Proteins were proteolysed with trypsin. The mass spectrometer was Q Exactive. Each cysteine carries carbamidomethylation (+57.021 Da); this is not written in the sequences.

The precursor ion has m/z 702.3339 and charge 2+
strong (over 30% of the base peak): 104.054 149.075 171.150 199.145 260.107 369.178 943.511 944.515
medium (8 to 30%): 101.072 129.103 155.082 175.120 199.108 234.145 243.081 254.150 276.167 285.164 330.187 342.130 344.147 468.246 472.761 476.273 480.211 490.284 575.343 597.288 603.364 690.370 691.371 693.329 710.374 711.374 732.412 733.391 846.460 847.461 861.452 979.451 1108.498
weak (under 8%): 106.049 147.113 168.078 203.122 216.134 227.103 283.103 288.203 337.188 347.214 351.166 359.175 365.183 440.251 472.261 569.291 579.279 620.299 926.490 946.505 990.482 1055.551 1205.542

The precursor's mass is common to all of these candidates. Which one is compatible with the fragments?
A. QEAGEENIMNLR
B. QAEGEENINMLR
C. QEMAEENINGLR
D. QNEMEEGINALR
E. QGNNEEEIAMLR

Select E (QGNNEEEIAMLR).

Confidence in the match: 0.99
Labelled peaks:
175.120	y1
288.203	y2
490.284	y4
603.364	y5
732.412	y6
861.452	y7
990.482	y8
168.078	b2-H2O
283.103	b3-NH3
101.072	a1
693.329	parent-H2O^2
104.054	imm M